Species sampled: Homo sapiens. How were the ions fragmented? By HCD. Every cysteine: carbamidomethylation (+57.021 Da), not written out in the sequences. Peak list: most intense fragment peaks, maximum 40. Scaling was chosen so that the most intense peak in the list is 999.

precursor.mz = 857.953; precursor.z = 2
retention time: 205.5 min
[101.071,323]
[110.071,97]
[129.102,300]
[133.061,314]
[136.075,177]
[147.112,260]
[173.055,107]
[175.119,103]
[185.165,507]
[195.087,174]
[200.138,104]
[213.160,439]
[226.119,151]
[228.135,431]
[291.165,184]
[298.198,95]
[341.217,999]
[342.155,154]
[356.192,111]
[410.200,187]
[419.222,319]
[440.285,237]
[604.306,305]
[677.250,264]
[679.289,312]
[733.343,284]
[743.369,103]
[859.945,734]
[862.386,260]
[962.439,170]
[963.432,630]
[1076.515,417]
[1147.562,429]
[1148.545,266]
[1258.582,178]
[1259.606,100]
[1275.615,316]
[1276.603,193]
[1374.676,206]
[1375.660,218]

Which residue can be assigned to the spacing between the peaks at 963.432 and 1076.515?
The gap amounts to 113.083; the matching residue is leucine or isoleucine (L/I) at residue mass 113.084.

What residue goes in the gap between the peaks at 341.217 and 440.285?
The observed gap, 99.068, agrees with the residue mass of valine (V), 99.068.

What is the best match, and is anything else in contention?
{"LVQVQALTQ(+0.98)EGQGAGSK": "99%"}

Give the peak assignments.
Imm-Q at 101.071, y1-H2O at 129.102, y1 at 147.112, a2 at 185.165, int. VQ-CO at 200.138, b2 at 213.160, int. VQ at 228.135, y3 at 291.165, b3 at 341.217, int. QVQ at 356.192, y5 at 419.222, b4 at 440.285, y7 at 604.306, y8 at 733.343, y15-NH3++ at 743.369, y9 at 862.386, y10 at 963.432, y11 at 1076.515, y12 at 1147.562, y13-NH3 at 1258.582, y13 at 1275.615, y14 at 1374.676

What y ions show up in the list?
y1, y3, y5, y7, y8, y9, y10, y11, y12, y13 and y14.